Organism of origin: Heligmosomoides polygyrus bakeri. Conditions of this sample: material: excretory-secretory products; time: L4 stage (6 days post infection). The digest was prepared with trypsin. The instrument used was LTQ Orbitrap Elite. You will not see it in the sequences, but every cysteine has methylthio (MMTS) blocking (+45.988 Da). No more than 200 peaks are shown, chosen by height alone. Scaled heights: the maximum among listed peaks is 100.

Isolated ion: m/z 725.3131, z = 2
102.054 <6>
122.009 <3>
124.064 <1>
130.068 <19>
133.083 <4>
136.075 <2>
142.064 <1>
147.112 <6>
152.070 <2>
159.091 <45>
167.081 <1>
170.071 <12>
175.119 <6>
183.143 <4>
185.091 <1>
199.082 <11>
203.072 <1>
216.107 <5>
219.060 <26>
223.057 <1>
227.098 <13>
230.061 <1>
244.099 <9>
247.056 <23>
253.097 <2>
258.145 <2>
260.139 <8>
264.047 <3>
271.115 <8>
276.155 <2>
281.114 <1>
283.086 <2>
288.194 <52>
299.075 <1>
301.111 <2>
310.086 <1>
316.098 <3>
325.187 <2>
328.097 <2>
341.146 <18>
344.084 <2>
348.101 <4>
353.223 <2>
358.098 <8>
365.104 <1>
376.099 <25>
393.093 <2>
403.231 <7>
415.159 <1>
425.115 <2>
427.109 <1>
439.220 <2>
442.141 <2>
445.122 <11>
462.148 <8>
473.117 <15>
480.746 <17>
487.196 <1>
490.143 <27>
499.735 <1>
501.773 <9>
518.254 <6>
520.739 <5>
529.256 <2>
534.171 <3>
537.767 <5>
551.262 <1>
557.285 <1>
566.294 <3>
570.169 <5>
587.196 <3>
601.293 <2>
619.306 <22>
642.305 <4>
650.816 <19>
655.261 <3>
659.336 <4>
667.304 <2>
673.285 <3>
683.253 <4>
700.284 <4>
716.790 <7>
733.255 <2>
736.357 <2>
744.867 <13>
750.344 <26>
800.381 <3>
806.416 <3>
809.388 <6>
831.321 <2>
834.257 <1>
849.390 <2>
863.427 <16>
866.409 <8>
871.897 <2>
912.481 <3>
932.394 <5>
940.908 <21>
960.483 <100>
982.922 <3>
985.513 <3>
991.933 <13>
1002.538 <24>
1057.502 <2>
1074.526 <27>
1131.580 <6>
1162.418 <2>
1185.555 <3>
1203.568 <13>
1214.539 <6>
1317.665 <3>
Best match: CPQ[+0.9840]NPLMTDDLR, 50% or CPQ[+0.9840]NPLMTDDIR, 50%
Neutral mass: 1448.612 Da
Annotated peaks for the leading candidate: 175.12 = y1 | 403.23 = y3 | 518.25 = y4 | 619.31 = y5 | 750.34 = y6 | 863.43 = y7 | 960.48 = y8 | 480.75 = y8 2+ | 1074.53 = y9 | 537.77 = y9 2+ | 1203.57 = y10 | 650.82 = y11 2+ | 247.06 = b2 | 376.10 = b3 | 490.14 = b4 | 587.20 = b5 | 700.28 = b6 | 831.32 = b7 | 1162.42 = b10 | 601.29 = y5-H2O | 1057.50 = y9-NH3 | 529.26 = y9-NH3 2+ | 1185.56 = y10-H2O | 642.31 = y11-NH3 2+ | 473.12 = b4-NH3 | 570.17 = b5-NH3 | 683.25 = b6-NH3 | 122.01 = a1 | 219.06 = a2 | 348.10 = a3 | 462.15 = a4 | 716.79 = precursor-NH3 2+ | 325.19 = int NPL | 341.15 = int PQ[+0.9840]N | 673.29 = int PLMTDD